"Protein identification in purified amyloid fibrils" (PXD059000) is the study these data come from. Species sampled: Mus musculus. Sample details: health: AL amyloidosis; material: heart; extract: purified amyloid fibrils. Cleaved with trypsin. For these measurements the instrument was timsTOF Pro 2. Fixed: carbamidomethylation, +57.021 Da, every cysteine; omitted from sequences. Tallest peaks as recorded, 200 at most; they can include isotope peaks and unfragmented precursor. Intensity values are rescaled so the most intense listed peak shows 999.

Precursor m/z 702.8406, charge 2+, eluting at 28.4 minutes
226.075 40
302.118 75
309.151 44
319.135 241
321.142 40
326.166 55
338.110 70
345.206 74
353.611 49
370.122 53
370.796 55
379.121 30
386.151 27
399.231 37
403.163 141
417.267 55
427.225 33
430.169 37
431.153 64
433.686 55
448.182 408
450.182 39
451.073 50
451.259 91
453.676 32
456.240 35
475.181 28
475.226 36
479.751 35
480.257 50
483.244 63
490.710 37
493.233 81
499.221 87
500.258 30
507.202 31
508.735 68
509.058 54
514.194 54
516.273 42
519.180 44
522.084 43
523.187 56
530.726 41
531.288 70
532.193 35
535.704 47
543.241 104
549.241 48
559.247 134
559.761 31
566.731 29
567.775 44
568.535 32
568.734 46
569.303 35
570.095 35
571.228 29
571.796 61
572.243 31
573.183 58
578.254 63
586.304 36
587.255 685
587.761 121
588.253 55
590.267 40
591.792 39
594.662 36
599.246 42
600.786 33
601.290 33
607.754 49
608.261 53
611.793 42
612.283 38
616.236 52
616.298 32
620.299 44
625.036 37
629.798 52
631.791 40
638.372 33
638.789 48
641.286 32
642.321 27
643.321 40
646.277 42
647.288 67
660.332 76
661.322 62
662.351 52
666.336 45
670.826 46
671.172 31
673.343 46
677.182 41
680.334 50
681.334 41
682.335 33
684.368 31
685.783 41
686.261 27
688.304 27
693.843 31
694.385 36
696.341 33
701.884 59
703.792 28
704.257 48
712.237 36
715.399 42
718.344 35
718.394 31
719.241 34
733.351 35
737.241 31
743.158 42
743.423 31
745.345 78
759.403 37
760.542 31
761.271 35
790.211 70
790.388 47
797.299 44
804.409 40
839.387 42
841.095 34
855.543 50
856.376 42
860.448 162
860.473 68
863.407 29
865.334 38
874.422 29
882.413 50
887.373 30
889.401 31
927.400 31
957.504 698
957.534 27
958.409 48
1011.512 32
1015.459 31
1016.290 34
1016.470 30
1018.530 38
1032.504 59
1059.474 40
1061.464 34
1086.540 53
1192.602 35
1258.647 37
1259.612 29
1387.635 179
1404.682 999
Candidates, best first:
* FGNEPTVEWTPK [firm, 99%]
Modified residues: none; Formula: C65H93N15O20; Theoretical neutral mass: 1403.6721 Da; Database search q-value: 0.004; Protein's organism: Mus musculus; Specificity: one end was not made by the enzyme; Order not fixed by the main ion series: F1-G2, T10-K12
What each peak is: 302.118 (b3-NH3+), 319.135 (b3+), 345.206 (y3+), 430.169 (b4-H2O+), 431.153 (b4-NH3+), 448.182 (b4+), 531.288 (y4+), 591.792 (y10-H2O++), 600.786 (y10++), 601.290 (y10++ 13C), 620.299 (y11-H2O++), 642.321 (y5-H2O+), 646.277 (b6+), 660.332 (y5+), 693.843 (precursor-H2O++), 745.345 (b7+), 759.403 (y6+), 856.376 (b8-H2O+), 860.448 (y7+), 957.504 (y8+), 1086.540 (y9+)